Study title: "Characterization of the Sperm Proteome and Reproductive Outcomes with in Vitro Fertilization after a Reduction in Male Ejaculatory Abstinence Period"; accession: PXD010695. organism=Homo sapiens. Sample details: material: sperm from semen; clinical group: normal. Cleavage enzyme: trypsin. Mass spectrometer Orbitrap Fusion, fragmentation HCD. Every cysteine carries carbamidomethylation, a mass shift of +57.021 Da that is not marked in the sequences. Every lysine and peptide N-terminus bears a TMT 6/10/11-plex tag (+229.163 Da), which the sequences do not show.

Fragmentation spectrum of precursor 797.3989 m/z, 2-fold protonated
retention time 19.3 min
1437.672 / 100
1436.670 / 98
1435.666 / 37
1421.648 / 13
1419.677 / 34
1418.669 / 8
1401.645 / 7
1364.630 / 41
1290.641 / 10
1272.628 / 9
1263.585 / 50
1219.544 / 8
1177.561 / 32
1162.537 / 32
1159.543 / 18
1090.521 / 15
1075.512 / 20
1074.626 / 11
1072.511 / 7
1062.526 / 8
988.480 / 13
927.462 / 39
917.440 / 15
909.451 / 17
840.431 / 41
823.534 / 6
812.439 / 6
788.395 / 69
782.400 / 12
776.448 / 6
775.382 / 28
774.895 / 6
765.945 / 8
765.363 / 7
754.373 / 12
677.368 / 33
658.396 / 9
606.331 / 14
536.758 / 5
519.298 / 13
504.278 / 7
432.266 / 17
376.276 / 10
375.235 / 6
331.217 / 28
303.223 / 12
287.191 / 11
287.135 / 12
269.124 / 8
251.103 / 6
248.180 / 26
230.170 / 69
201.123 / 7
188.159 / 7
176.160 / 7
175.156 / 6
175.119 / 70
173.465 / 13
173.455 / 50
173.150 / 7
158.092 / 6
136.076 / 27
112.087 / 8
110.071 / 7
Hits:
  TTSSAYSYSLER (99%)
PTMs: only the fixed ones; Error: -3.3 ppm; From protein: Pyruvate dehydrogenase phosphatase regulatory subunit, mitochondrial (PDPR, Q8NCN5); Position in protein: 799-810; Organism: Homo sapiens; Precursor neutral mass: 1592.783 Da
Labelled peaks:
1437.672 / 100 unassigned
1436.670 / 98 unassigned
1435.666 / 37 unassigned
1421.648 / 13 unassigned
1419.677 / 34 b11
1418.669 / 8 unassigned
1401.645 / 7 unassigned
1364.630 / 41 unassigned
1290.641 / 10 b10
1272.628 / 9 b10-H2O
1263.585 / 50 y11
1219.544 / 8 unassigned
1177.561 / 32 b9
1162.537 / 32 y10
1159.543 / 18 b9-H2O
1090.521 / 15 b8
1075.512 / 20 y9
1074.626 / 11 unassigned
1072.511 / 7 b8-H2O
1062.526 / 8 a8
988.480 / 13 y8
927.462 / 39 b7
917.440 / 15 y7
909.451 / 17 b7-H2O
840.431 / 41 b6
823.534 / 6 unassigned
812.439 / 6 a6
788.395 / 69 parent-H2O(2+)
782.400 / 12 unassigned
776.448 / 6 unassigned
775.382 / 28 unassigned
774.895 / 6 unassigned
765.945 / 8 unassigned
765.363 / 7 unassigned
754.373 / 12 y6
677.368 / 33 b5
658.396 / 9 unassigned
606.331 / 14 b4
536.758 / 5 unassigned
519.298 / 13 b3
504.278 / 7 y4
432.266 / 17 b2
376.276 / 10 unassigned
375.235 / 6 unassigned
331.217 / 28 b1
303.223 / 12 a1
287.191 / 11 unassigned
287.135 / 12 y2-NH3
269.124 / 8 unassigned
251.103 / 6 internal YS
248.180 / 26 unassigned
230.170 / 69 cleaved tag
201.123 / 7 internal SL
188.159 / 7 unassigned
176.160 / 7 unassigned
175.156 / 6 unassigned
175.119 / 70 y1
173.465 / 13 unassigned
173.455 / 50 unassigned
173.150 / 7 unassigned
158.092 / 6 y1-NH3
136.076 / 27 Y immonium
112.087 / 8 R-NH3 immonium
110.071 / 7 unassigned